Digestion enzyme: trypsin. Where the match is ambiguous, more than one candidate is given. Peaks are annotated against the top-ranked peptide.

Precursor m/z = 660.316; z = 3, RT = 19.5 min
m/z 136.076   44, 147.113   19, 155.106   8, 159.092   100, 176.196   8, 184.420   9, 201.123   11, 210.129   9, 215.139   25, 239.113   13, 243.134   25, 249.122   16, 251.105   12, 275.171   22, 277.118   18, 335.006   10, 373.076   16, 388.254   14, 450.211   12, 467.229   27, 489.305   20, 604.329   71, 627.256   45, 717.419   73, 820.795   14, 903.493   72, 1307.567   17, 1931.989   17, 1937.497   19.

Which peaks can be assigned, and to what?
{"imm W": 159.092, "y7": 717.419, "y8": 903.493, "y6": 604.329, "b5": 627.256, "b4": 467.229, "int(TL)": 215.139, "y3": 275.171, "y5": 489.305, "y1": 147.113, "y4": 388.254, "b2": 239.113, "y2-NH3": 201.123}

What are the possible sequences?
HTEVC(cam)FNSTWLDTLGAK (prob. 0.99)

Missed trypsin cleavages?
There are none.

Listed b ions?
b2, b4 and b5.

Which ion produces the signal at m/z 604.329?
m/z 604.329 represents y6, namely the last 6 residues (DTLGAK), charge 1+.

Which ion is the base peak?
That peak, m/z 159.092, is imm W: the immonium ion of tryptophan.